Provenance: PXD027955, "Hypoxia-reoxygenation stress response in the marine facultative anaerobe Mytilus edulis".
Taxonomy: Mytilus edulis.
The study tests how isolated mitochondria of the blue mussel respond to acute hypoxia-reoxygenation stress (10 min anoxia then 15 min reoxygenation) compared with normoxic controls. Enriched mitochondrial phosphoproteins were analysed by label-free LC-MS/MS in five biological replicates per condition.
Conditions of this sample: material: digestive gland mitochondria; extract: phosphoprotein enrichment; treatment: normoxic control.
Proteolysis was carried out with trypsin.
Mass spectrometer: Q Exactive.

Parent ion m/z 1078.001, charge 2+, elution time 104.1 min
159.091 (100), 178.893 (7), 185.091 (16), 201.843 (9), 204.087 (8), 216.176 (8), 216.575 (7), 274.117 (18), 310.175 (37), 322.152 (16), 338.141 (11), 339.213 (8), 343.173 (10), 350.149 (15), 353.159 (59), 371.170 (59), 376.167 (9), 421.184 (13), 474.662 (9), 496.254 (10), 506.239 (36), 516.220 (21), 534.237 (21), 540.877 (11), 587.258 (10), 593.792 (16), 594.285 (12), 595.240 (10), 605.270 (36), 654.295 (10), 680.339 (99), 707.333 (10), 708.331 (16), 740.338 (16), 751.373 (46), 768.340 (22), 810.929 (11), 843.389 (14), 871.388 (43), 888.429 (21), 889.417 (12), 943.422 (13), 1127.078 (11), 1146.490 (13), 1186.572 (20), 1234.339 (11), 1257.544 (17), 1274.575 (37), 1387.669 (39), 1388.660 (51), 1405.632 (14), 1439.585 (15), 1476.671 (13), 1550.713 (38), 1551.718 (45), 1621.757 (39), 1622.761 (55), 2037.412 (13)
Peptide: PSWYAYIQEEHAPSWYK (confidence 0.98)
Mods: none
Theoretical neutral mass: 2153.9847 Da
Share of listed intensity explained: 70%
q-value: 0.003
Precursor neutral mass: 2153.987 Da
Residues the ladder does not order: P1-S2, Q8-E10, P13-S14, Y16-K17
Ion assignments:
- y2, 310.175
- y3, 496.254
- y5, 680.339
- y6, 751.373
- y7, 888.429
- y10, 1274.575
- y11, 1387.669
- y12, 1550.713
- y13, 1621.757
- b2, 185.091
- b3, 371.170
- b4, 534.237
- b5, 605.270
- b6, 768.340
- y10-NH3, 1257.544
- b3-H2O, 353.159
- b4-H2O, 516.220
- b5-H2O, 587.258
- a3, 343.173
- a4, 506.239
- a6, 740.338
- int. SW, 274.117
- int. WY-CO, 322.152
- int. WY, 350.149
- int. WYA, 421.184
- W immonium, 159.091
- y12+i, 1551.718
- y13+i, 1622.761